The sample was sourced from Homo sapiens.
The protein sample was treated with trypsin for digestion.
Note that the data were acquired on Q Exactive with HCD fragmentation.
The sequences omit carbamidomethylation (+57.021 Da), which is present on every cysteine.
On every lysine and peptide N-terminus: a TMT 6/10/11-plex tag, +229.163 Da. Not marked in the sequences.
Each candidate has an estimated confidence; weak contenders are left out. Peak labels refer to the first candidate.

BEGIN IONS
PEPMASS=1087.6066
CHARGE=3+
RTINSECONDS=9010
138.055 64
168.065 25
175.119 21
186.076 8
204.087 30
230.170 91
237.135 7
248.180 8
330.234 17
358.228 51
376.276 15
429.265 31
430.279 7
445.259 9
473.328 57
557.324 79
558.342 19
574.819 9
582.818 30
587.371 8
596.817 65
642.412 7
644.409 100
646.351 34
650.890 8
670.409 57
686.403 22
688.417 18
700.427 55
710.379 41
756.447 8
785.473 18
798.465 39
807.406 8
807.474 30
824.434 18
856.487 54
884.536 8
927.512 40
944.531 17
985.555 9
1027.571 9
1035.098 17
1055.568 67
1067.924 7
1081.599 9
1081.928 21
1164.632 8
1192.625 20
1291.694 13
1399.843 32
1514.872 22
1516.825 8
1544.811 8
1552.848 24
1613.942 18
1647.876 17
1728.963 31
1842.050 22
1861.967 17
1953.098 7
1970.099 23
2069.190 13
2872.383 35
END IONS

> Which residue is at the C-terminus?
Arginine, written R.

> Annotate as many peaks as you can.
175.119 y1, 430.279 y4, 644.409 y6, 856.487 y8, 650.890 y10++, 1399.843 y11, 700.427 y11++, 1514.872 y12, 1613.942 y13, 807.474 y13++, 1728.963 y14, 1842.050 y15, 1970.099 y16, 985.555 y16++, 2069.190 y17, 1035.098 y17++, 358.228 b1, 429.265 b2, 557.324 b3, 670.409 b4, 798.465 b5, 927.512 b6, 1055.568 b7, 1192.625 b8, 596.817 b8++, 1291.694 b9, 646.351 b9++, 710.379 b10++, 1647.876 b12, 824.434 b12++, 1861.967 b14, 1953.098 y16-NH3, 330.234 a1, 642.412 a4, 1027.571 a7, 1164.632 a8, 1081.599 precursor-H2O+++, 1081.928 precursor-NH3+++, 237.135 internal-HV, 230.170 whole tag

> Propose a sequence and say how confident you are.
QAQIQEQHVQIDVDVSKPDLTAALR - 99%

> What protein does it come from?
Vimentin (VIM, P08670), residues 246 to 270.

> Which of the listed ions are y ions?
y1, y4, y6, y8, y10, y11, y12, y13, y14, y15, y16 and y17.

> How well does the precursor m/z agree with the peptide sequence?
The theoretical m/z is 1087.6050, which gives an error of +1.5 ppm.